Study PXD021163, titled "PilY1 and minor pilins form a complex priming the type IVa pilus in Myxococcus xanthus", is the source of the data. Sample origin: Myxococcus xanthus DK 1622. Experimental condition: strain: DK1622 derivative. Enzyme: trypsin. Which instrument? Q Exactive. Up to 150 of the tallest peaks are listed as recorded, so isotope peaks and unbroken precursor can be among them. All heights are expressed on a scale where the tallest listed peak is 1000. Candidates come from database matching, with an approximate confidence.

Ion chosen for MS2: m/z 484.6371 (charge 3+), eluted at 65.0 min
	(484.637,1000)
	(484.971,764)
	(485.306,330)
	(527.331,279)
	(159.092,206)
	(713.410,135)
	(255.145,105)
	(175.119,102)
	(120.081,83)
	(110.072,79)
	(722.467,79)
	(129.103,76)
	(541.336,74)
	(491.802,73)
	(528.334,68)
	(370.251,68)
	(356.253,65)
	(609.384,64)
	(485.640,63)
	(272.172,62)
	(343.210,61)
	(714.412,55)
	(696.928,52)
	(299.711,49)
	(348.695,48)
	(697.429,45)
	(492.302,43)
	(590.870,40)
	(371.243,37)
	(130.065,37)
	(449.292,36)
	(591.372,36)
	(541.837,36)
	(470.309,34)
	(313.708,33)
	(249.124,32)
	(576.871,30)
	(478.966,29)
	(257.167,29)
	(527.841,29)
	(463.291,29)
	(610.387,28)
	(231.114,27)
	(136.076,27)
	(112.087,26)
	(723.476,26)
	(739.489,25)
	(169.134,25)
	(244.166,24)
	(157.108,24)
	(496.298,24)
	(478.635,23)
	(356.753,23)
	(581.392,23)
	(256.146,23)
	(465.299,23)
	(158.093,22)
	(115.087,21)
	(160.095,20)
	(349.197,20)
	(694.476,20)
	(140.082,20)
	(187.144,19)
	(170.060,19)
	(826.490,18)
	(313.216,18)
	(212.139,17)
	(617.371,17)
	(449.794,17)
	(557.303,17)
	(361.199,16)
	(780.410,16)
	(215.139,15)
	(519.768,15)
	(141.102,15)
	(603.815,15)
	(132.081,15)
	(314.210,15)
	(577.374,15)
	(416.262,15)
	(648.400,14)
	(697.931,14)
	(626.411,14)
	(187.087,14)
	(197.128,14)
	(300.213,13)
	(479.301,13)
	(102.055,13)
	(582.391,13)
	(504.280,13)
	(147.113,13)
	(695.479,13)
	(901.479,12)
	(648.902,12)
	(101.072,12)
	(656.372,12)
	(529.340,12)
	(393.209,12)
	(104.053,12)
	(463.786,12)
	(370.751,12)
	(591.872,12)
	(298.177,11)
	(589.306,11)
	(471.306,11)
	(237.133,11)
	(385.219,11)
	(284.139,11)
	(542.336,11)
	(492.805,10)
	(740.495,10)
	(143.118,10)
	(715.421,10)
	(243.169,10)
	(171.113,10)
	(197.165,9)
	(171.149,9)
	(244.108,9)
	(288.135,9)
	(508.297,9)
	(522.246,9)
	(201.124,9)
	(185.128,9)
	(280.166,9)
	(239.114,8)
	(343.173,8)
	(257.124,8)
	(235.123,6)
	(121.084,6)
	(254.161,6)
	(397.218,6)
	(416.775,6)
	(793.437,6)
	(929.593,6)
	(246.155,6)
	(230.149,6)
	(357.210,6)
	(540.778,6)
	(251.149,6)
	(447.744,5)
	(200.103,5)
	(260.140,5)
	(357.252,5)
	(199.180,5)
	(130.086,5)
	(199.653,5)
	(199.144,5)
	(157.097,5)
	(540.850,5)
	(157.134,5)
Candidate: RRLSLLWGVVPR
Certainty: 0.99
PTMs: none
Calculated mass: 1450.8885 Da
Mass error: +0.7 ppm
Intensity explained: 75%
Bond coverage: 10 of 11
Measured neutral mass: 1450.889 Da
Residues whose order the peaks leave open: L3-S4
Assignments:
m/z 112.087: immonium R-NH3
m/z 129.103: internal GV-CO
m/z 157.097: internal GV
m/z 157.108: b2(2+)
m/z 158.093: y1-NH3
m/z 159.092: immonium W
m/z 160.095: immonium W M+1
m/z 169.134: internal VP-CO
m/z 171.149: internal VV-CO
m/z 175.119: y1
m/z 197.128: internal VP
m/z 199.144: internal VV
m/z 201.124: internal LS
m/z 244.108: internal WG
m/z 254.161: y2-H2O
m/z 255.145: y2-NH3
m/z 256.146: y2-NH3 M+1
m/z 257.167: b4(2+)
m/z 272.172: y2
m/z 313.708: b5(2+)
m/z 314.210: internal LSL
m/z 348.695: y6-NH3(2+)
m/z 349.197: y6-NH3(2+) M+1
m/z 357.210: y6(2+)
m/z 370.251: b6(2+)
m/z 370.751: b6(2+) M+1
m/z 371.243: y3
m/z 463.291: b7(2+)
m/z 470.309: y4
m/z 478.635: parent-H2O(3+)
m/z 478.966: parent-NH3(3+)
m/z 479.301: parent-NH3(3+) M+1
m/z 484.637: parent(3+)
m/z 484.971: parent(3+) M+1
m/z 485.306: parent(3+) M+2
m/z 485.640: parent(3+) M+3
m/z 491.802: b8(2+)
m/z 492.302: b8(2+) M+1
m/z 492.805: b8(2+) M+2
m/z 496.298: b4-NH3
m/z 527.331: y5
m/z 528.334: y5 M+1
m/z 529.340: y5 M+2
m/z 541.336: b9(2+)
m/z 541.837: b9(2+) M+1
m/z 542.336: b9(2+) M+2
m/z 590.870: b10(2+)
m/z 591.372: b10(2+) M+1
m/z 591.872: b10(2+) M+2
m/z 609.384: b5-NH3
m/z 610.387: b5-NH3 M+1
m/z 626.411: b5
m/z 648.400: y11(2+)
m/z 648.902: y11(2+) M+1
m/z 713.410: y6
m/z 714.412: y6 M+1
m/z 715.421: y6 M+2
m/z 722.467: b6-NH3
m/z 723.476: b6-NH3 M+1
m/z 739.489: b6
m/z 740.495: b6 M+1
m/z 826.490: y7